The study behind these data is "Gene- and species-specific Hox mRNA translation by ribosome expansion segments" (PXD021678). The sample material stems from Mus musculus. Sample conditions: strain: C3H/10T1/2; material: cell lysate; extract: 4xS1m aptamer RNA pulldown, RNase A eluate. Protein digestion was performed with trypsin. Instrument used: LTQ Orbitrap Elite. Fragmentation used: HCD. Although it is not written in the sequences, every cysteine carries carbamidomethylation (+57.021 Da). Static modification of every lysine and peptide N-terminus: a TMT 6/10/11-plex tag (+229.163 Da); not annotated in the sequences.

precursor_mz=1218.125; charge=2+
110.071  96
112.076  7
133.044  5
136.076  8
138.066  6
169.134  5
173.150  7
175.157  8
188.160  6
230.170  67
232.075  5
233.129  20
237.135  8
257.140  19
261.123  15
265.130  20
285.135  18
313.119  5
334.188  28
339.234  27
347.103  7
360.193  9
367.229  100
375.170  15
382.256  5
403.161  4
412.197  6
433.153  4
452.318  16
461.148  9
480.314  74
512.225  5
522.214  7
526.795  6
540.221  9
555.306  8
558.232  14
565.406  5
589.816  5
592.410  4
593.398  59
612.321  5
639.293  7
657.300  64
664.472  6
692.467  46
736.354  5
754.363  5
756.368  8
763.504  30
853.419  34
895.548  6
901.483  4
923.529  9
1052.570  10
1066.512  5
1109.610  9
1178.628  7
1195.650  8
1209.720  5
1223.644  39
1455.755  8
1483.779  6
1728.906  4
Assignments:
657.300 y6
756.368 y7 +V
853.419 y8 +P
367.229 b1 +H
480.314 b2 +I
593.398 b3 +I
692.467 b4 +V
763.504 b5 +A
923.529 b6 +C
1052.570 b7 +E
1223.644 b9 +GN
639.293 y6-H2O
339.234 a1
452.318 a2
565.406 a3
664.472 a4
1195.650 a9
232.075 int. AC
233.129 int. PY-CO
237.135 int. VH
257.140 int. HF-CO
261.123 int. PY
285.135 int. HF
334.188 int. PVH
347.103 int. CEG
360.193 int. PYV
403.161 int. FD(-h2o)AS
461.148 int. CEGN
110.071 H immonium
133.044 C(cam) immonium
136.076 Y immonium
230.170 tag ion
Likeliest peptide: HIIVACEGNPYVPVHFD(-h2o)ASV (0.65) / HIIVACEGNPYVPVHFDAS(-h2o)V (0.20)
The doubt is over which residue is modified.
Protein match: Ribonuclease pancreatic (RNASE1, P61823); Taxon: Bos taurus; Neutral mass: 2434.235 Da